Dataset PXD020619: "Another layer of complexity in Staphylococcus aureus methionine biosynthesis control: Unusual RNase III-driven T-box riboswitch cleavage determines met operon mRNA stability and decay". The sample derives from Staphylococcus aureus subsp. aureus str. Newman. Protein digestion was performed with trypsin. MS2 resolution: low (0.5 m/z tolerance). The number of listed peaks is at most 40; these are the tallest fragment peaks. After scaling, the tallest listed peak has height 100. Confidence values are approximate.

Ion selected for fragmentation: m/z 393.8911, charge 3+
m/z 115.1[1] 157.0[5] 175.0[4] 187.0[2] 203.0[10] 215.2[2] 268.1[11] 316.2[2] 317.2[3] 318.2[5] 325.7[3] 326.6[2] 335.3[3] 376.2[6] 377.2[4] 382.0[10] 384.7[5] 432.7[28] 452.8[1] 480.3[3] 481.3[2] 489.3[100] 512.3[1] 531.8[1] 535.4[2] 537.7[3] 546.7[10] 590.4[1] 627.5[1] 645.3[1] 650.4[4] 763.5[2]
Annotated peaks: y4+ 535.4; y4++ 268.1; y5+ 650.4; y5++ 325.7; y6+ 763.5; y6++ 382.0; y7++ 432.7; y8++ 489.3; y9++ 546.7; b2+ 203.0; b3+ 316.2; b6+ 645.3; y8-H2O++ 480.3; a2+ 175.0
Shortlist:
- SDITIDFK[Label:13C(6)15N(2)]PK[Label:13C(6)15N(2)] (prob. 99%)
Mods: a heavy SILAC label on K8 and a heavy SILAC label on K10 | Monoisotopic mass: 1178.6518 Da | Precursor mass error: -0.3 ppm | Matched intensity: 79% | Bonds covered: 6 of 9 | Species: Staphylococcus aureus